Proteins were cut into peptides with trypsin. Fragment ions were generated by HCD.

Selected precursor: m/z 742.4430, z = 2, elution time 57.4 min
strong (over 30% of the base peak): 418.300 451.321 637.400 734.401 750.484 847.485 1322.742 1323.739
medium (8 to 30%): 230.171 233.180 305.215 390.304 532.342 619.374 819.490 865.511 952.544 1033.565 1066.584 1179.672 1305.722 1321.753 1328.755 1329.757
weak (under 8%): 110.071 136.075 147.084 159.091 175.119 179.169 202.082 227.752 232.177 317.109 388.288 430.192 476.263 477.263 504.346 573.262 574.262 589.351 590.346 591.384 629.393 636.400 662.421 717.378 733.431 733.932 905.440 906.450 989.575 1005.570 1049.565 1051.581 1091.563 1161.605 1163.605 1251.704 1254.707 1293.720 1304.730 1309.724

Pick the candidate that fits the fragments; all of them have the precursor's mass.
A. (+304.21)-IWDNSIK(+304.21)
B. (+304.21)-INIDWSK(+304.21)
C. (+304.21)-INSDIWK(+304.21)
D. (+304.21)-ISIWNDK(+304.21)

C, that is, (+304.21)-INSDIWK(+304.21).

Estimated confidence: 0.99
What each peak is:
* 159.091 = immonium W
* 202.082 = int. NS
* 305.215 = whole tag
* 317.109 = int. NSD
* 390.304 = a1
* 418.300 = b1
* 430.192 = int. NSDI
* 451.321 = y1
* 504.346 = a2
* 532.342 = b2
* 591.384 = a3
* 619.374 = b3
* 637.400 = y2
* 717.378 = b4-NH3
* 733.431 = precursor-H2O 2+
* 733.932 = precursor-NH3 2+
* 734.401 = b4
* 750.484 = y3
* 819.490 = a5
* 847.485 = b5
* 865.511 = y4
* 952.544 = y5
* 1005.570 = a6
* 1033.565 = b6
* 1049.565 = y6-NH3
* 1066.584 = y6